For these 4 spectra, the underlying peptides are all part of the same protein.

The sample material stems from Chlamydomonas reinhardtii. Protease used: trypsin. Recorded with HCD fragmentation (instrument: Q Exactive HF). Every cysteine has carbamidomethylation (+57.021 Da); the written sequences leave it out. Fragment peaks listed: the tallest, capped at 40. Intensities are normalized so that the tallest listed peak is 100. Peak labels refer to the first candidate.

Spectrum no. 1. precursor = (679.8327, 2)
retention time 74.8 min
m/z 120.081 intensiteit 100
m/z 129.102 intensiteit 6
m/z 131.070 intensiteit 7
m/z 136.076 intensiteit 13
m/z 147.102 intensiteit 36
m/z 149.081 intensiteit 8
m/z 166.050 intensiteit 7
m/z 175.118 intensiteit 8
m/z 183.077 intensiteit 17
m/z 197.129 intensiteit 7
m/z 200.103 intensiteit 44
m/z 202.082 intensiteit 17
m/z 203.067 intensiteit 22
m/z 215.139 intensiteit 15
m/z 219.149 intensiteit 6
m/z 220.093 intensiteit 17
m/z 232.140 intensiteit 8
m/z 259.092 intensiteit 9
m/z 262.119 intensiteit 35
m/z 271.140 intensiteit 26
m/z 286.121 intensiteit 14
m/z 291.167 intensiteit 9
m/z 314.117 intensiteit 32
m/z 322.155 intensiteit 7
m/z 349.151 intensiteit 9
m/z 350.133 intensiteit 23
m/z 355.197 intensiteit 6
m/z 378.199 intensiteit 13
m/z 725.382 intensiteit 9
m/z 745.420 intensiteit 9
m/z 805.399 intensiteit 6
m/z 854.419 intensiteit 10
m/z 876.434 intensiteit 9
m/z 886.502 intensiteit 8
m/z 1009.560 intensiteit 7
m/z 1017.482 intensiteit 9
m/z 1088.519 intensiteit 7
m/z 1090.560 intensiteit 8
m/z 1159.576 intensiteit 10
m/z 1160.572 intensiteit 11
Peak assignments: 291.167 y3 | 378.199 y4 | 725.382 y7 | 854.419 y8 | 1017.482 y9 | 1088.519 y10 | 1159.576 y11 | 200.103 b2 | 271.140 b3 | 129.102 y1-18 | 183.077 b2-17 | 120.081 F immonium | 136.076 Y immonium | 1160.572 y11 M+1
Suggested sequence: AQAAYESFLSSGK
Confidence: 99%

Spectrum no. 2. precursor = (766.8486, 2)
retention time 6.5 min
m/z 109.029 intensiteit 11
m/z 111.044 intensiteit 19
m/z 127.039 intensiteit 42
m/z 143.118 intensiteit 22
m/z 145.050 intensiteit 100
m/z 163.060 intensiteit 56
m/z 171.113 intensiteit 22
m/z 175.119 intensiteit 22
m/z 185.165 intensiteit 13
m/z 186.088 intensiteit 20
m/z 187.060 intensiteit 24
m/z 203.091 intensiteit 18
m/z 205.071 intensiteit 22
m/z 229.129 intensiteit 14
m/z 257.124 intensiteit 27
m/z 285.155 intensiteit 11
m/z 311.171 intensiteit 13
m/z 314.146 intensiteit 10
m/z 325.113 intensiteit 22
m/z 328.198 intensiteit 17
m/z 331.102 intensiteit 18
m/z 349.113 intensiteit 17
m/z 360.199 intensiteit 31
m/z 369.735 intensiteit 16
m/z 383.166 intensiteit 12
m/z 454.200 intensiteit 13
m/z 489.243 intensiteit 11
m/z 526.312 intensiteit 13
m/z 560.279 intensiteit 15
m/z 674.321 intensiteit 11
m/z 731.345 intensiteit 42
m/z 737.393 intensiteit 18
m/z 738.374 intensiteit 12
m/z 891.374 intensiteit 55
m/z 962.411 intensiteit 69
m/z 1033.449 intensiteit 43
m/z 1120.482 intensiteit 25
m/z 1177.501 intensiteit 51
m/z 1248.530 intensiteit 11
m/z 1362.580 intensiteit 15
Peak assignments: 175.119 y1 | 360.199 y4 | 489.243 y5 | 560.279 y6 | 674.321 y7 | 731.345 y8 | 891.374 y9 | 962.411 y10 | 1033.449 y11 | 1120.482 y12 | 1177.501 y13 | 1248.530 y14 | 1362.580 y16 | 171.113 b2 | 285.155 b4 | 229.129 y2-17 | 143.118 a2 | 186.088 int. NA | 257.124 int. AGGA
Suggested sequence: VAGGAGSAACGNAEGGAR
Confidence: 99%

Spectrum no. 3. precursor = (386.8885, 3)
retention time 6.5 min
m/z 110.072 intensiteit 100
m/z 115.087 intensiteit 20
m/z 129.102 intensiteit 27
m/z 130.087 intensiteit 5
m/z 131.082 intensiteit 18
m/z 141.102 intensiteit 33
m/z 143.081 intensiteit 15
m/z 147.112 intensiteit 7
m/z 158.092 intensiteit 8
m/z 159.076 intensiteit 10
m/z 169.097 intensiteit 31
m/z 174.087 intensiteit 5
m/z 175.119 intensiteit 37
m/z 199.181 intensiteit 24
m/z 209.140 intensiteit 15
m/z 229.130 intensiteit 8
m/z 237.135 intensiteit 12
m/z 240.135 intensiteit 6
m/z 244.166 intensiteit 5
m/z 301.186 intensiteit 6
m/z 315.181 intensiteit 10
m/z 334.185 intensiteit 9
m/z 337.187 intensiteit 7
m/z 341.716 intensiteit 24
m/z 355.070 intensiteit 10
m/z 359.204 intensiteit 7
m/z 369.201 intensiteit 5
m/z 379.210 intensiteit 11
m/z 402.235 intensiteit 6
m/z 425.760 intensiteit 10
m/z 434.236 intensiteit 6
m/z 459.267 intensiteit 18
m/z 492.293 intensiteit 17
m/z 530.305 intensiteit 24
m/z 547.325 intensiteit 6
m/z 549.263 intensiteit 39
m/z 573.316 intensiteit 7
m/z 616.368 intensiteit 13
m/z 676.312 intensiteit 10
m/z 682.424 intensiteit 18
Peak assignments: 175.119 y1 | 459.267 y5 | 530.305 y6 | 334.185 y7^2 | 237.135 b2 | 379.210 b4 | 492.293 b5 | 315.181 b6^2 | 158.092 y1-17 | 229.130 y2-17 | 209.140 a2 | 115.087 int. AA-28 | 143.081 int. AA | 110.072 H immonium
Suggested sequence: HVAALHAAAAAR
Confidence: 99%

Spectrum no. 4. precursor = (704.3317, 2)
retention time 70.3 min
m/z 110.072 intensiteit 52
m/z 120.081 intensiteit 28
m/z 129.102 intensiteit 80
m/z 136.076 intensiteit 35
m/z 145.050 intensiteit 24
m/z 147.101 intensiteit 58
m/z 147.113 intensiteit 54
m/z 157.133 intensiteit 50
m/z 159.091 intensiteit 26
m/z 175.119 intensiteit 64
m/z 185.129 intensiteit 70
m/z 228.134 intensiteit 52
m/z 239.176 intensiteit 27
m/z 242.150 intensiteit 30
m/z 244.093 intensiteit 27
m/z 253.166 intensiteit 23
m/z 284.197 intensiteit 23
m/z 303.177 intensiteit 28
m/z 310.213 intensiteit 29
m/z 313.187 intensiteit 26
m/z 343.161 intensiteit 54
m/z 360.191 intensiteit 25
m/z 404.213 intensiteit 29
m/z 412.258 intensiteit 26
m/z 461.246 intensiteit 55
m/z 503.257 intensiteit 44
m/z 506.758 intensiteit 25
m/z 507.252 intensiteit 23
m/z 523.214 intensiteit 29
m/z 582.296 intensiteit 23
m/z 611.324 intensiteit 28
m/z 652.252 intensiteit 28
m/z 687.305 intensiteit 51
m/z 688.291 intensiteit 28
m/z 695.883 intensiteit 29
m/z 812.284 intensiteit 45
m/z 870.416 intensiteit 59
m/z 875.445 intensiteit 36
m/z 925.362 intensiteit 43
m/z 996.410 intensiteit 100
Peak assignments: 175.119 y1 | 523.214 y4 | 652.252 y5 | 812.284 y6 | 925.362 y7 | 996.410 y8 | 185.129 b2 | 313.187 b4 | 412.258 b5 | 157.133 a2 | 228.134 int. AGV | 284.197 int. VAL
Suggested sequence: LAAGVALCEGCMR
Confidence: 99%

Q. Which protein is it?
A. MYND-type domain-containing protein (CHLRE_02g087000v5, A0A2K3E0Z5).